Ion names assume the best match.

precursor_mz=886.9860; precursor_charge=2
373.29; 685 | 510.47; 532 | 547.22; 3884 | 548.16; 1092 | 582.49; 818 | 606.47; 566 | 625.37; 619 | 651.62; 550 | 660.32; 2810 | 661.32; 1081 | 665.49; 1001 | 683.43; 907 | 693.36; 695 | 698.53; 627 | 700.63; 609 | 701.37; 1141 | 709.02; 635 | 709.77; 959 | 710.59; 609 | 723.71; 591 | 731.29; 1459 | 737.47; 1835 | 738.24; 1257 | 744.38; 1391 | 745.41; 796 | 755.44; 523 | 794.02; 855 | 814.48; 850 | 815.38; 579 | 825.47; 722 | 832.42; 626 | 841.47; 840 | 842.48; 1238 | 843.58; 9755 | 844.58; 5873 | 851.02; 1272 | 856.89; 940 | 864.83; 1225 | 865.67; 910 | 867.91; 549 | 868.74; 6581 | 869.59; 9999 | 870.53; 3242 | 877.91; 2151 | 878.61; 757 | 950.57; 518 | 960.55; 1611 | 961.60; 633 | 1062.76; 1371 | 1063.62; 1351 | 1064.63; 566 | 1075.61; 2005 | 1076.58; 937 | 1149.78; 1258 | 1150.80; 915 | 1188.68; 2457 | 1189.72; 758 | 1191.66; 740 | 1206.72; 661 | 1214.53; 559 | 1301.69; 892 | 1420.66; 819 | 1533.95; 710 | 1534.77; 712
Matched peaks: b3 = 373.29, y6 = 582.49, y12^2 = 651.62, y7-NH3 = 693.36, b6 = 698.53, y15-H2O^2 = 842.48, prec-H2O^2 = 877.91, b8 = 950.57, y9 = 960.55, y9 13C = 961.60, y10 = 1075.61, y10 13C = 1076.58, y11 = 1188.68, y11 13C = 1189.72, b10 = 1191.66, y12 = 1301.69, b13 = 1420.66, b14 = 1533.95, b14 13C = 1534.77
Top candidate: AWDVLLDHIQSAALSK(+6)
Match probability: 0.99
Chemical formula: C74[13C]6H127N21O24 | Matched intensity: 20% | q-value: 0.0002 | Protein: Protein MON2 homolog (Mon2, Q80TL7) | Protein positions: 1140-1155 | Species: Mus musculus

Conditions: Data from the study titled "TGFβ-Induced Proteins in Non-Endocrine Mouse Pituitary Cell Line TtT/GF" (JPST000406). The sample material stems from Mus musculus. The study asks which proteins are induced by TGFβ in the mouse pituitary cell line TtT/GF, which has folliculostellate and pericyte-like properties. SILAC was used: vehicle-treated cells in light medium were mixed with heavy-labelled cells treated with TGFβ or with the TGFβ receptor I inhibitor SB431542, in three experiments, with fractionated samples measured twice. Conditions of this sample: strain: TtT/GF; material: cultured cells; silac mix: vehicle (light) and SB431542 TGFβ receptor I inhibitor (heavy); fraction: fraction 8. Protease: trypsin. Measured on LTQ Orbitrap. Fragment m/z values are accurate only to about 0.5.